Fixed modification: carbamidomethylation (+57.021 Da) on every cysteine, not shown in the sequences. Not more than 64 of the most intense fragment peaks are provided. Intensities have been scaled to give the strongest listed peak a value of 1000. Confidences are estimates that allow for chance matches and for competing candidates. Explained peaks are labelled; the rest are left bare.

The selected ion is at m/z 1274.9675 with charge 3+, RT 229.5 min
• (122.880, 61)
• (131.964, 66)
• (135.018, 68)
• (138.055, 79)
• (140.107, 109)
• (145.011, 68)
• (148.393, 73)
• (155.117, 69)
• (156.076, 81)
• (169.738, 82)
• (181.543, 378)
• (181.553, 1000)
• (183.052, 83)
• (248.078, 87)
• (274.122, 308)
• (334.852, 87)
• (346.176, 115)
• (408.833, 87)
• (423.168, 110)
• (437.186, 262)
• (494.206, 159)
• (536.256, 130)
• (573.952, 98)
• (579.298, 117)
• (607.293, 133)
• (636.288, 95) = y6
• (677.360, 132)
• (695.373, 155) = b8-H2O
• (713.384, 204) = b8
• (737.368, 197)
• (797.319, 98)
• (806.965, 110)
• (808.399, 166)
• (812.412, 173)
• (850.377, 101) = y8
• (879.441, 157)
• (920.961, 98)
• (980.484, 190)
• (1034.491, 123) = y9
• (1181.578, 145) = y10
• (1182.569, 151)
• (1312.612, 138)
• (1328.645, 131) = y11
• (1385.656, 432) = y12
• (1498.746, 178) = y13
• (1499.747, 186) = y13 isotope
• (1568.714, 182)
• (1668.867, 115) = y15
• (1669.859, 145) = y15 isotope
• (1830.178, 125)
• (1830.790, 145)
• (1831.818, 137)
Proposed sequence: TGPAATTLPDGAAAESLVESSEVAVIGFFK[+56.0262]DVESDSAK
Assignment confidence: outside chance
Runners-up: TGPAATTLPDGAAAESLVESSEVAVIGFFKDVESDSAK[+56.0262] [outside chance]
The doubt is over which residue is modified.
Measured neutral mass: 3821.881 Da

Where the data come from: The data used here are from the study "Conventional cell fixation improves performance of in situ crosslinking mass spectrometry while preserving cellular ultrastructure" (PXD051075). The study's record names Escherichia coli and Homo sapiens. Conditions of this sample: strain: A549; material: cells; treatment: no fixation; dose: 1 mM labeling reagent; time: 30 min labeling; medium: Ham's F-12K with 10% FBS. The sample was digested using trypsin. Recorded with HCD fragmentation (instrument: Orbitrap Eclipse).